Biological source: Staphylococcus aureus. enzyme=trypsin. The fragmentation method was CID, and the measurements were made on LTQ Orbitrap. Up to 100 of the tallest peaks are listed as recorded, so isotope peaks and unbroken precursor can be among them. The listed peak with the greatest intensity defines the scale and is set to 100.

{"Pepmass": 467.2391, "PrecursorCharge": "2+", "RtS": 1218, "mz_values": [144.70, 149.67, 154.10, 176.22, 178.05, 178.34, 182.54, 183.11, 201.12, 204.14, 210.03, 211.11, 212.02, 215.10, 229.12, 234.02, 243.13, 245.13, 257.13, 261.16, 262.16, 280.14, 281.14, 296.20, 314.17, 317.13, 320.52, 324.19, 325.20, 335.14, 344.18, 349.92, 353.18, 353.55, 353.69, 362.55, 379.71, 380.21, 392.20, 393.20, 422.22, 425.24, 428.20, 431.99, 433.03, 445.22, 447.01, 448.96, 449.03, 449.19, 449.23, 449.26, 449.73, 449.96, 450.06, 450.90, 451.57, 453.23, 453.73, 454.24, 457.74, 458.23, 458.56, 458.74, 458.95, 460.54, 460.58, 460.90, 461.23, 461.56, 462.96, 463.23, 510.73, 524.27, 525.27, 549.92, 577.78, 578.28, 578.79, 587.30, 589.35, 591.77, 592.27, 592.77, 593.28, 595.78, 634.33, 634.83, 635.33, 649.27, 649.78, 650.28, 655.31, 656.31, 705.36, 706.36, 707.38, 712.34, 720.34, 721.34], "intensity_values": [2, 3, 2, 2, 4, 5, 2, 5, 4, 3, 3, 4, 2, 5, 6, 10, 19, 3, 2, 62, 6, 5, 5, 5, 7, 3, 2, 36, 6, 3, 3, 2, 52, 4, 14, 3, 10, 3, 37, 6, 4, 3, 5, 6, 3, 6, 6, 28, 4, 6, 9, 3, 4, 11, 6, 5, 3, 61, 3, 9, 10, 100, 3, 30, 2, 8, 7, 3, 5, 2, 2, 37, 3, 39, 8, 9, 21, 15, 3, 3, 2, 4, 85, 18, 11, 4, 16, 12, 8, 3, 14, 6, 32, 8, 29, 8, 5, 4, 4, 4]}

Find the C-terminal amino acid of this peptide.
Lysine, i.e. K.

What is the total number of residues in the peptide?
The peptide is 9 residues long.

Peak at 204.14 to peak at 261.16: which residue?
Subtraction gives 57.02, which matches the residue mass of glycine (G) (57.02).

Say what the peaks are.
204.14 = y2, 261.16 = y3, 392.20 = y4, 463.23 = y5, 592.27 = y6, 705.36 = y7, 353.18 = y7++, 229.12 = b2, 344.18 = y7-H2O++, 211.11 = b2-H2O, 324.19 = b3-H2O, 453.23 = b4-H2O, 524.27 = b5-H2O, 655.31 = b6-H2O, 712.34 = b7-H2O, 201.12 = a2, 458.23 = p-H2O++, 243.13 = int(LE), 314.17 = int(LEA), 317.13 = int(AMGG), 262.16 = y3 iso1, 325.20 = b3-H2O iso1, 353.69 = y7++ iso1, 393.20 = y4 iso1, 454.24 = b4-H2O iso1, 458.74 = p-H2O++ iso1, 525.27 = b5-H2O iso1, 593.28 = y6 iso1, 656.31 = b6-H2O iso1, 706.36 = y7 iso1

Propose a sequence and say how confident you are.
EVLEAMGGK
How sure: 0.99
Also possible: none found

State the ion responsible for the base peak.
The signal at m/z 458.23 corresponds to p-H2O++, namely the whole peptide after loss of water.

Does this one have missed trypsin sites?
No site was missed.

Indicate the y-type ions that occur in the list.
y2, y3, y4, y5, y6 and y7.